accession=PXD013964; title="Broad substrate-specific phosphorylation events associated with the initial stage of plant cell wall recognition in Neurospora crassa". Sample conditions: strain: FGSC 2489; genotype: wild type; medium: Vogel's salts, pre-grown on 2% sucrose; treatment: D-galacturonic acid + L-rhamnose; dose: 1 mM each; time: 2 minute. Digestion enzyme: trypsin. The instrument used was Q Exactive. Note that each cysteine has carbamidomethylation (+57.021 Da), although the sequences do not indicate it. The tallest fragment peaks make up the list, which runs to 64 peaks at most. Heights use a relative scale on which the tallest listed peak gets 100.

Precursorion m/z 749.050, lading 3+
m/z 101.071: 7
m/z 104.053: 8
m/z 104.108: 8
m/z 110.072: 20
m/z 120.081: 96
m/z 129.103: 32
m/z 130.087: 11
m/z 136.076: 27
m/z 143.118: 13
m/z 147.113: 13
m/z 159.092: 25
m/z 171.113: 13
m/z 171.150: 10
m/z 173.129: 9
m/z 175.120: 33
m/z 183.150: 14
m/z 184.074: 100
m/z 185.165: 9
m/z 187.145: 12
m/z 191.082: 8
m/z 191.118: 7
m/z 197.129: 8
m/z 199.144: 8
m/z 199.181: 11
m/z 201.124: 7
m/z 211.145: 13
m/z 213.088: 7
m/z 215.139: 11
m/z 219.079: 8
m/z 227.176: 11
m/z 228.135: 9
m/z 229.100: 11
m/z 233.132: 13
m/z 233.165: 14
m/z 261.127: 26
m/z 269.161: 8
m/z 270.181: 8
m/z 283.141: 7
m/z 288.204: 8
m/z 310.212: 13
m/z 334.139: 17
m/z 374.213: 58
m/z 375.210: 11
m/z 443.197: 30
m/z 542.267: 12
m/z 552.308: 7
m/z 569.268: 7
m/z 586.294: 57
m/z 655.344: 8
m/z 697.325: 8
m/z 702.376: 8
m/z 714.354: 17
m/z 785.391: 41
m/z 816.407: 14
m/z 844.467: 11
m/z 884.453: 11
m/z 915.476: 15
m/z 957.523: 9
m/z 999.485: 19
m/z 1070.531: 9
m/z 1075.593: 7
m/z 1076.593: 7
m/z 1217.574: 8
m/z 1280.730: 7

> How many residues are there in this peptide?
It has 20 residues.

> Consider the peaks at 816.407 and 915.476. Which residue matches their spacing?
A residue mass of 99.068, that of valine (V), matches the observed gap of 99.069.

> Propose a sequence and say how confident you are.
M(+15.99)LLPMVDVIFADVAQPDQAR
How sure: 0.90
Other candidates: MLLPM(+15.99)VDVIFADVAQPDQAR, probability 0.10
The fragments leave the site open.

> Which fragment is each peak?
y1 = 175.120; y5 = 586.294; y6 = 714.354; y7 = 785.391; y8 = 884.453; y9 = 999.485; y10 = 1070.531; y11 = 1217.574; b2 = 261.127; b3 = 374.213; b7 = 816.407; b8 = 915.476; y5-NH3 = 569.268; y6-NH3 = 697.325; b2-CH4SO = 197.129; b3-CH4SO = 310.212; a2 = 233.132; internal VA-CO = 143.118; internal VA = 171.113; internal LP-CO = 183.150; internal LL-CO = 199.181; internal LP = 211.145; internal PD = 213.088; internal LL = 227.176; internal PM = 229.100; internal FAD = 334.139; internal PMVD = 443.197; internal PMVDV = 542.267; imm Q = 101.071; imm M = 104.053; imm F = 120.081